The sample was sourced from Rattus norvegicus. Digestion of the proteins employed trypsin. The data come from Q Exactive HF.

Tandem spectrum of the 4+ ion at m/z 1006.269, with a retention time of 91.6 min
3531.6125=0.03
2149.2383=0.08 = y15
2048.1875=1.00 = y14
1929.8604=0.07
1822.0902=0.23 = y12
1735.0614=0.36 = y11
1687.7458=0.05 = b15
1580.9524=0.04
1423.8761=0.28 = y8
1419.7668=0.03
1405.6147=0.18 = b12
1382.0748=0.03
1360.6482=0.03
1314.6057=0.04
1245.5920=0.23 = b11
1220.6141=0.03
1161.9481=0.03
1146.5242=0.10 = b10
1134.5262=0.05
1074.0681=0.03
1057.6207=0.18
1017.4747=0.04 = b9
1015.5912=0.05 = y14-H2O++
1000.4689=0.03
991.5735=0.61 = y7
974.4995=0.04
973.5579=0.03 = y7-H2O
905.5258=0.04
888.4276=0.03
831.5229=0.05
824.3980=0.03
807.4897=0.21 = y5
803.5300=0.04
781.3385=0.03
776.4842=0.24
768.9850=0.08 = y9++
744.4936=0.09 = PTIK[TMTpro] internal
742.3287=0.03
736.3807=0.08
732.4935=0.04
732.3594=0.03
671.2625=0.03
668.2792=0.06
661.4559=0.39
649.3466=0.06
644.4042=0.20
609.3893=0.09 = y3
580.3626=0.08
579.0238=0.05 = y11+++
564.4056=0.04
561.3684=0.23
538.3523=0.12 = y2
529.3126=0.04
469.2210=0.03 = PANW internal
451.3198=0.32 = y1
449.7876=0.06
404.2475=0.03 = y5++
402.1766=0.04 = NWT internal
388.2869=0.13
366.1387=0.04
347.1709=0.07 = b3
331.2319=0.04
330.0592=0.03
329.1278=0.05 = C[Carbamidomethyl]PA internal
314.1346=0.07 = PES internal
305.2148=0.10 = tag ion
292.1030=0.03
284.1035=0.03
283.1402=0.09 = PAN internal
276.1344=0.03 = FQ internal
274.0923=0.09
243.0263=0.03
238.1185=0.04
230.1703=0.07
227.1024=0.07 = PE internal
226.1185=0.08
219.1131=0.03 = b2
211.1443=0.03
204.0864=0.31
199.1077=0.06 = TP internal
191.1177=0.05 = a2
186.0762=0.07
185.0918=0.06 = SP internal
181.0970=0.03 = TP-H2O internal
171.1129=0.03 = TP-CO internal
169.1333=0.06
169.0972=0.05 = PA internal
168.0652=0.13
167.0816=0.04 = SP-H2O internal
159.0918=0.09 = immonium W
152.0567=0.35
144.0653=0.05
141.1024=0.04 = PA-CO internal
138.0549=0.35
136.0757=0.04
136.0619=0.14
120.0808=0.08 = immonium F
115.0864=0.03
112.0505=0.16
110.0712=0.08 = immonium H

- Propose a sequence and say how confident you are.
    AFQFVETHGEVC[Carbamidomethyl]PANWTPESPTIK[TMTpro]PSPTASK[TMTpro] (99%)

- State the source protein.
  Thioredoxin-dependent peroxide reductase, mitochondrial (Prdx3, Q9Z0V6), residues 219 to 249.

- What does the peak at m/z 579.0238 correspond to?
  The ion y11+++ accounts for m/z 579.0238: the last 11 residues (PTIKPSPTASK), charge 3+.

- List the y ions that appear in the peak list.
  y1, y2, y3, y5, y7, y8, y9, y11, y12, y14 and y15.

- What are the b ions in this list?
  b2, b3, b9, b10, b11, b12 and b15.